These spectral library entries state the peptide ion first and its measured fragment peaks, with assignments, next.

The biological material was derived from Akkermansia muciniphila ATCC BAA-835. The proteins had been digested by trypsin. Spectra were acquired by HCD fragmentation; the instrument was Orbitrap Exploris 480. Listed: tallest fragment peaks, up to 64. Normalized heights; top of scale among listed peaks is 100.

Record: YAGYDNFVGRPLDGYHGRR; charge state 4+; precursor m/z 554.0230
* 104.0529(3)
* 110.0714(3) H immonium
* 119.0491(4)
* 120.0808(5) F immonium
* 129.1023(9)
* 136.0755(100) Y immonium
* 171.1491(10)
* 175.1188(10) y1
* 193.0972(11) internal GY-CO
* 199.1436(3)
* 207.1127(39) a2
* 221.0919(3) internal GY
* 233.1292(5)
* 235.1077(13) b2
* 261.1230(4)
* 292.1293(4) b3
* 373.1962(41) y6 2+
* 390.1666(4)
* 487.9015(16)
* 526.3491(6)
* 535.7810(3) y9 2+
* 536.2724(6)
* 539.2745(3)
* 543.2908(3)
* 545.7799(5)
* 548.2661(6)
* 548.6197(19) y14 3+
* 564.2888(4)
* 576.3016(3)
* 581.2921(3)
* 586.9637(15) y15 3+
* 592.2809(4)
* 613.8258(3) y10 2+
* 633.8294(8) y11-NH3 2+
* 641.3191(12) y16 3+
* 642.3331(6) y11 2+
* 642.8431(3)
* 646.3427(5)
* 654.3340(6)
* 654.6530(12)
* 660.3265(81) y17 3+
* 678.3336(7)
* 682.8263(3)
* 683.3593(8) y12-NH3 2+
* 684.0049(40) y18 3+
* 691.8759(5) y12 2+
* 730.8473(3)
* 731.3490(8)
* 744.3533(3)
* 745.3842(4) y6
* 756.8968(4) y13-NH3 2+
* 757.3879(3)
* 766.3605(4)
* 813.4226(3) y14-H2O 2+
* 813.9123(3) y14-NH3 2+
* 822.9316(3)
* 871.4355(7) y15-NH3 2+
* 871.9261(4)
* 879.9464(5) y15 2+
* 882.3931(3)
* 1071.5242(4)
* 1072.5334(6)
* 1234.5857(7)
* 1305.6256(3)
Confidence: 99%

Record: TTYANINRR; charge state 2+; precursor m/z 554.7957
* 110.0712(37)
* 112.0867(14) R-NH3 immonium
* 120.0807(8)
* 129.1021(15)
* 130.0863(15)
* 136.0755(45) Y immonium
* 156.0768(6)
* 157.0959(8)
* 175.1057(11) a2
* 175.1225(34)
* 185.0913(8) b2-H2O
* 195.0881(11)
* 203.1025(23) b2
* 204.1340(13)
* 235.1145(5)
* 237.1227(7)
* 249.1592(6)
* 261.1017(8)
* 281.0886(5)
* 323.1826(10)
* 334.1495(8)
* 338.1093(9)
* 341.1931(100)
* 348.1552(17) b3-H2O
* 349.1526(5) internal YAN
* 352.1613(48)
* 366.1658(6) b3
* 372.2185(6) y6 2+
* 391.1689(5)
* 409.1826(24)
* 427.1934(11)
* 428.2362(14) y3-NH3
* 445.2357(10) y7-NH3 2+
* 453.7484(24) y7 2+
* 456.2193(19)
* 476.2637(5)
* 504.2725(18) y8 2+
* 511.2982(11)
* 515.2654(6)
* 519.2646(8)
* 523.7776(12)
* 532.7836(75)
* 537.2761(62)
* 541.3218(11) y4-NH3
* 545.7910(25) parent-H2O 2+
* 546.2880(26) parent-NH3 2+
* 569.3149(8)
* 569.6451(5)
* 578.6452(6)
* 578.9802(9)
* 579.3094(5)
* 616.3016(5)
* 655.3627(32) y5-NH3
* 672.3932(8) y5
* 693.3422(5)
* 693.8463(6)
* 701.4020(5)
* 726.3997(45) y6-NH3
* 743.4247(10) y6
* 750.3895(5)
* 889.4641(47) y7-NH3
* 906.4875(14) y7
* 934.4776(11) b8
* 952.4854(28)
Confidence: 99%